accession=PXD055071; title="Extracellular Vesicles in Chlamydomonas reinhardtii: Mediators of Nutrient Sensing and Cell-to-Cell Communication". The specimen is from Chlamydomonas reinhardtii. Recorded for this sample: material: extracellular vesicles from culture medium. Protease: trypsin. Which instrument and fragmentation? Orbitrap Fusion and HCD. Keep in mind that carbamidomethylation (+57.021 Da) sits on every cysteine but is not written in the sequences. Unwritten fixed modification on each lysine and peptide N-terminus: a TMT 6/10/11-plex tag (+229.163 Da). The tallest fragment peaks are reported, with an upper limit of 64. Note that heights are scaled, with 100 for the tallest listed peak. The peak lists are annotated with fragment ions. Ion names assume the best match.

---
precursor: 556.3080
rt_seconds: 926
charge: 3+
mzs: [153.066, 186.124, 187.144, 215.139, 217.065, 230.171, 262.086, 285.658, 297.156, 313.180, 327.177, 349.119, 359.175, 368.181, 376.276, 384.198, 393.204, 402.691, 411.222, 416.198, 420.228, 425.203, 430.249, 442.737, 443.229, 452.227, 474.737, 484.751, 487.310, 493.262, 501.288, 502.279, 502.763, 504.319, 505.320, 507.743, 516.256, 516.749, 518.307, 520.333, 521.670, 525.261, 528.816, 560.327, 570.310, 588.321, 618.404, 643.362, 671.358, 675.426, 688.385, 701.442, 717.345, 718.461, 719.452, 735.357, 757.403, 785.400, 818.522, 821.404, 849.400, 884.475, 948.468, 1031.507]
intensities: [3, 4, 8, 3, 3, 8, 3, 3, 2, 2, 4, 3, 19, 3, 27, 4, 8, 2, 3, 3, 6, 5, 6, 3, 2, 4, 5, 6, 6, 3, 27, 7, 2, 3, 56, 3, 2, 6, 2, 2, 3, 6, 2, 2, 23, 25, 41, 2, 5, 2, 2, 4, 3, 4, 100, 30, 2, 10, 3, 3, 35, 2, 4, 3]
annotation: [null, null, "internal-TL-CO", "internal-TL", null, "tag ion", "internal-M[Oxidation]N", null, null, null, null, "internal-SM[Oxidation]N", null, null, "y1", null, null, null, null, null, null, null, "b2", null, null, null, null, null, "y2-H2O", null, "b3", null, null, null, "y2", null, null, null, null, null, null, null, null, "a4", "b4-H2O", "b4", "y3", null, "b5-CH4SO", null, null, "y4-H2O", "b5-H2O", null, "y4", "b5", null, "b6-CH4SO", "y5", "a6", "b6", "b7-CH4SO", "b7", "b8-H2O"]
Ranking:
  EAASM[Oxidation]NVTLEK	secure, 99%
Chemical formula: C65[13C]8H125N15[15N]2O24S; Theoretical neutral mass: 1665.9013 Da; Precursor mass error: +0.5 ppm; Explained intensity: 75%; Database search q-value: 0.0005; Source protein: BAR domain-containing protein (CHLRE_09g392500v5, A8IZS7); Location: 154-164; Organism: Chlamydomonas reinhardtii; Precursor neutral mass: 1665.902 Da